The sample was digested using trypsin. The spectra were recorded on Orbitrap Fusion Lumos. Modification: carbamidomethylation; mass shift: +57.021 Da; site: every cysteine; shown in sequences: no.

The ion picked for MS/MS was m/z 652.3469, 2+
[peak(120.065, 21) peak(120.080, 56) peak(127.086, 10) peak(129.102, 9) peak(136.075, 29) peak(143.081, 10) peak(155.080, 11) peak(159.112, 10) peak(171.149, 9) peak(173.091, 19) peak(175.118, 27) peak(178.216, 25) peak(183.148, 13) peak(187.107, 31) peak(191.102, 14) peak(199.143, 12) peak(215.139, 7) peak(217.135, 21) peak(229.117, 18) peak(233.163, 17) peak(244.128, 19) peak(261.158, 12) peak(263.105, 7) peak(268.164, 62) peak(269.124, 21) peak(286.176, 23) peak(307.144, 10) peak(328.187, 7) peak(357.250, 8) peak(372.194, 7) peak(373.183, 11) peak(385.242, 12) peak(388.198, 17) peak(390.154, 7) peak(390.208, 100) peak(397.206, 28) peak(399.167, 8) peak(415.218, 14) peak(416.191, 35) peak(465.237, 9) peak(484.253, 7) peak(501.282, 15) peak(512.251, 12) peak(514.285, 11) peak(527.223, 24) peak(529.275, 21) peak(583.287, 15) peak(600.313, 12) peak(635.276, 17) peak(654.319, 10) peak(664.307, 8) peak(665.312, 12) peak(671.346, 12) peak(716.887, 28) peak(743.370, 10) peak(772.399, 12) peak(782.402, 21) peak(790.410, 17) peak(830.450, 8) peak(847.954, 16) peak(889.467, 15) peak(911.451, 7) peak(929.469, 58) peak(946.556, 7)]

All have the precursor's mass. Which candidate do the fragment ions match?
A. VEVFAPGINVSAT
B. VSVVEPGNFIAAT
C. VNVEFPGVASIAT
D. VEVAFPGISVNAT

B - VSVVEPGNFIAAT.

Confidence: secure, 99%
Assigned peaks:
y(1) 120.065
Imm-F 120.080
a(2) 159.112
y(2)-H2O 173.091
b(2) 187.107
y(2) 191.102
y(3)-H2O 244.128
b(3)-H2O 268.164
int. PGN 269.124
b(3) 286.176
int. VVE 328.187
a(4) 357.250
b(4) 385.242
int. SVVE 415.218
int. PGNF 416.191
b(5) 514.285
int. PGNFI 529.275
int. PGNFIA 600.313
y(8)-H2O 772.399
b(8) 782.402
y(8) 790.410
b(9)-H2O 911.451
b(9) 929.469